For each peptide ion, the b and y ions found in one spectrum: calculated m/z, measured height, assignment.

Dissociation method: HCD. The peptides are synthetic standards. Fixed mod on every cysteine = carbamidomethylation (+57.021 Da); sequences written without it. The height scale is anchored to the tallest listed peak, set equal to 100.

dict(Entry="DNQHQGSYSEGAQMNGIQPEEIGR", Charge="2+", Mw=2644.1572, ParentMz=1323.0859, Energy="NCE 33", mass_to_charge=[175.119, 345.224, 474.267, 495.195, 623.253, 680.275, 700.362, 828.421, 998.527, 1112.569, 1371.669, 1499.727, 1715.802], RelativeIntensity=[13, 26, 17, 39, 37, 18, 100, 29, 36, 21, 23, 22, 20], assignment=["y1", "y3", "y4", "b4", "b5", "b6", "y6", "y7", "y9", "y10", "y12", "y14", "y16"])

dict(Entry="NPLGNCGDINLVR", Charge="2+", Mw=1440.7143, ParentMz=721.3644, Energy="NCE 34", mass_to_charge=[175.119, 212.103, 274.187, 325.187, 382.208, 387.271, 501.314, 614.398, 664.343, 729.425, 786.447, 946.477, 1060.520, 1117.542, 1230.626], RelativeIntensity=[35, 14, 7, 19, 3, 4, 12, 22, 11, 6, 22, 25, 22, 100, 17], assignment=["y1", "b2", "y2", "b3", "b4", "y3", "y4", "y5", "y12^2", "y6", "y7", "y8", "y9", "y10", "y11"])

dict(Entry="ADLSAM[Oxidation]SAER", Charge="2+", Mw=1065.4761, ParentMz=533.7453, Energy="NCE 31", mass_to_charge=[175.119, 187.071, 300.155, 304.162, 305.137, 340.655, 375.199, 384.171, 387.187, 440.713, 458.225, 462.231, 605.260, 609.266, 680.303, 692.292, 763.329, 767.335, 880.419, 995.446], RelativeIntensity=[19, 34, 16, 6, 5, 9, 10, 6, 15, 12, 3, 38, 1, 37, 59, 1, 1, 100, 20, 3], assignment=["y1", "b2", "b3", "y2", "y5^2", "y6^2", "y3", "y7^2", "b4", "y8^2", "b5", "y4", "b6", "y5", "y6", "b7", "b8", "y7", "y8", "y9"])

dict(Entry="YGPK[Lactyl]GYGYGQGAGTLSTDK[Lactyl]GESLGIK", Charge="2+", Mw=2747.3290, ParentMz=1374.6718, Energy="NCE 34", mass_to_charge=[147.113, 317.218, 318.145, 430.302, 517.334, 518.261, 575.282, 646.377, 703.398, 738.346, 795.367, 903.515, 923.418, 958.430, 1018.542, 1119.589, 1206.621, 1319.705, 1420.753, 1477.774, 1548.812, 1605.833, 1790.913], RelativeIntensity=[32, 51, 13, 20, 74, 65, 49, 28, 80, 29, 27, 100, 12, 19, 39, 28, 70, 24, 13, 47, 20, 49, 23], assignment=["y1", "y3", "b3", "y4", "y5", "b4", "b5", "y6", "y7", "b6", "b7", "y8", "b18^2", "b8", "y9", "y10", "y11", "y12", "y13", "y14", "y15", "y16", "y18"])

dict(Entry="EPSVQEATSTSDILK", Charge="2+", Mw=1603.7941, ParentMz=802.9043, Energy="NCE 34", mass_to_charge=[147.113, 227.103, 260.197, 314.135, 373.281, 382.213, 413.203, 488.308, 676.388, 738.383, 763.420, 864.467, 935.504, 1064.547, 1192.606, 1291.674, 1378.706], RelativeIntensity=[56, 24, 74, 11, 24, 73, 9, 11, 28, 6, 61, 80, 97, 100, 69, 13, 20], assignment=["y1", "b2", "y2", "b3", "y3", "y7^2", "b4", "y4", "y6", "y14^2", "y7", "y8", "y9", "y10", "y11", "y12", "y13"])

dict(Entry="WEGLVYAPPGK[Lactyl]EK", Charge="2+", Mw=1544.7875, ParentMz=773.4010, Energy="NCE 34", mass_to_charge=[147.113, 276.155, 316.129, 364.203, 373.151, 476.271, 486.235, 533.293, 585.303, 630.346, 727.398, 798.436, 819.404, 961.499, 1060.567, 1070.531, 1173.651, 1230.673, 1359.715], RelativeIntensity=[4, 1, 12, 1, 21, 1, 5, 3, 2, 12, 100, 20, 1, 20, 12, 1, 1, 8, 1], assignment=["y1", "y2", "b2", "y6^2", "b3", "y3", "b4", "y4", "b5", "y5", "y6", "y7", "b7", "y8", "y9", "b10", "y10", "y11", "y12"])

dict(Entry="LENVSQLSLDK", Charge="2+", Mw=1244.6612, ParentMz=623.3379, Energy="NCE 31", mass_to_charge=[147.113, 243.134, 262.140, 352.203, 357.177, 375.224, 456.245, 462.256, 502.275, 575.340, 703.398, 790.430, 889.499, 1003.542, 1099.563, 1132.584], RelativeIntensity=[50, 73, 9, 3, 85, 13, 9, 35, 1, 12, 13, 100, 29, 72, 4, 8], assignment=["y1", "b2", "y2", "y6^2", "b3", "y3", "b4", "y4", "y9^2", "y5", "y6", "y7", "y8", "y9", "b10", "y10"])